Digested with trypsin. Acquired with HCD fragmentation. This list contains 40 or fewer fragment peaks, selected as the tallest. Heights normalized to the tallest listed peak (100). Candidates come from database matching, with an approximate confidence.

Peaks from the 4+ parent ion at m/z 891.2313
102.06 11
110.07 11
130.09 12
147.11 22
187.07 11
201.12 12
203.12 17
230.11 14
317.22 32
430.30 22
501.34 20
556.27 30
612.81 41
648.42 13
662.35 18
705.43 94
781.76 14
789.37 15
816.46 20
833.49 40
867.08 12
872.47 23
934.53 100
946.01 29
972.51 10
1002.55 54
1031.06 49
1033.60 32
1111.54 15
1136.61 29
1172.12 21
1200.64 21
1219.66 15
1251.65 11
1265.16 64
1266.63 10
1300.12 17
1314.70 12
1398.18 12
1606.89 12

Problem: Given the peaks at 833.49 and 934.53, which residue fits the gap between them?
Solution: gap=101.04; residue=threonine (T); residue mass=101.05

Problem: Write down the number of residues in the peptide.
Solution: 33 residues.

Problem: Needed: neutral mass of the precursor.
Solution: Using (m/z − 1.00728) × 4, the mass is 3560.896 Da.

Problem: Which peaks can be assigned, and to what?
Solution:
| m/z | ion |
|---|---|
| 102.06 | imm E |
| 110.07 | imm H |
| 130.09 | y1-NH3 |
| 147.11 | y1 |
| 187.07 | internal GE |
| 201.12 | internal VT |
| 203.12 | a2 |
| 230.11 | internal TQ |
| 317.22 | y3 |
| 430.30 | y4 |
| 501.34 | y5 |
| 556.27 | b9^2 |
| 612.81 | b10^2 |
| 662.35 | b11^2 |
| 705.43 | y7 |
| 781.76 | b21^3 |
| 789.37 | b6 |
| 816.46 | y8-NH3 |
| 833.49 | y8 |
| 872.47 | b15^2 |
| 934.53 | y9 |
| 946.01 | b16^2 |
| 1002.55 | b17^2 |
| 1031.06 | b18^2 |
| 1033.60 | y10 |
| 1111.54 | b9 |
| 1136.61 | b20^2 |
| 1172.12 | b21^2 |
| 1200.64 | b22^2 |
| 1219.66 | y12 |
| 1265.16 | b23^2 |
| 1314.70 | b24^2 |
| 1606.89 | b14 |

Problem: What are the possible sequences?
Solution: MVC[Carbamidomethyl]LREPPQLVLGLHFLGPNAGEVTQGFALGIK 99%